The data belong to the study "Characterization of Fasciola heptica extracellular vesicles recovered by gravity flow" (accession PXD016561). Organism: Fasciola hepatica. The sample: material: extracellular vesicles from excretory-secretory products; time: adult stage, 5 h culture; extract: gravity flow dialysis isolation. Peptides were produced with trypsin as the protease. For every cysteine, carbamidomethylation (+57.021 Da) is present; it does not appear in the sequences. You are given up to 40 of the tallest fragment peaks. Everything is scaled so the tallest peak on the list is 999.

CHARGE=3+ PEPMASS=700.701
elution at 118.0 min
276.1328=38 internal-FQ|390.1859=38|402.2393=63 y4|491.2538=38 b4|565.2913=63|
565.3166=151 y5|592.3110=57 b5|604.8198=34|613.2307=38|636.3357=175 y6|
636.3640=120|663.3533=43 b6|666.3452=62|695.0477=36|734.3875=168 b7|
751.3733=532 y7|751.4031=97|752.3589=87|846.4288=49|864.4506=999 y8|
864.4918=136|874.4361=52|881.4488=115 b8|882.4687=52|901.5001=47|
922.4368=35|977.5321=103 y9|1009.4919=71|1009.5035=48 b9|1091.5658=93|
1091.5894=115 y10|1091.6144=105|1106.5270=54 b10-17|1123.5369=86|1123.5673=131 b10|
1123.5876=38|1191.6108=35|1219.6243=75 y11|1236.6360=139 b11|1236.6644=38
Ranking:
- TNKFTAAFQNIIDAYGVAR (0.99)
Mods: none
Chemical formula: C95H146N26O28
Theoretical neutral mass: 2099.0800 Da
Intensity explained: 68%
Bonds covered: 12 of 18
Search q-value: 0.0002
Source protein: V-type proton ATPase subunit a (D915_005137, A0A4E0R603)
Observed mass: 2099.081 Da